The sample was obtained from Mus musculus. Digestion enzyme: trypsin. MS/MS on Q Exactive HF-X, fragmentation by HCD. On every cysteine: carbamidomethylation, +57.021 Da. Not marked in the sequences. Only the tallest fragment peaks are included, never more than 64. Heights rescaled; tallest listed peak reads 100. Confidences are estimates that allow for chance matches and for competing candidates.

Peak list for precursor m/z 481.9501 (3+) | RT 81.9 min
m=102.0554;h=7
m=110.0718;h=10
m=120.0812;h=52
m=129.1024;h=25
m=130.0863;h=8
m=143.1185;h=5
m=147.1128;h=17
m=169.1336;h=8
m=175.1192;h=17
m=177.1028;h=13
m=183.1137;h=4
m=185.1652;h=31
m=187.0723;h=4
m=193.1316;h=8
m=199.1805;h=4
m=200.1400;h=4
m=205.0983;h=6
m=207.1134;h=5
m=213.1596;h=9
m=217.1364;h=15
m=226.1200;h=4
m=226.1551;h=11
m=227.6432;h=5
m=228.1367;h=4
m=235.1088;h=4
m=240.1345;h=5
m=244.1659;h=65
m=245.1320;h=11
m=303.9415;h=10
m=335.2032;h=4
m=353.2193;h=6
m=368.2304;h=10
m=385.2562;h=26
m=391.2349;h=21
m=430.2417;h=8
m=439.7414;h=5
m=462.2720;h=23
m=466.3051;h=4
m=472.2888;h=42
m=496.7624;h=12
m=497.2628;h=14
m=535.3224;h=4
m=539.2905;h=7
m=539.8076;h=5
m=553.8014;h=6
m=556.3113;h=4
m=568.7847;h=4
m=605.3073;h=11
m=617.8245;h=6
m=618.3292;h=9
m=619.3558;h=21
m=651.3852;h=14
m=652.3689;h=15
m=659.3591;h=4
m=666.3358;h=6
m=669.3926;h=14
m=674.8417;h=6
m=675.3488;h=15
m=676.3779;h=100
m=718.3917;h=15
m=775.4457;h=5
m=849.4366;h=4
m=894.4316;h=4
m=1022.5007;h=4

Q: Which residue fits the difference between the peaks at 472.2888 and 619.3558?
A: The difference is 147.0670, which corresponds to phenylalanine (F), residue mass 147.0684.

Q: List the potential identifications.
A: QKLIDAVGFSPLR (very high)

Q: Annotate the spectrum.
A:
120.08: imm F
175.12: y1
177.10: internal-GF-CO
187.07: internal-DA
193.13: y3^2+
205.10: internal-GF
207.11: internal-FS-CO
227.64: y4-H2O^2+
228.14: y4-NH3^2+
235.11: internal-FS
240.13: b2-NH3
335.20: b6^2+
353.22: b3-NH3
368.23: y3-NH3
385.26: y3
466.31: b4-NH3
472.29: y4
619.36: y5
651.39: b6-H2O
652.37: b6-NH3
669.39: b6
676.38: y6
775.45: y7

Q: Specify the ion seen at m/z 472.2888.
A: mz=472.2888; ion=y4; description=the last 4 residues (SPLR), charge 1+

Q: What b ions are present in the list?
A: b6.

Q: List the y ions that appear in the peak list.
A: y1, y3, y4, y5, y6 and y7.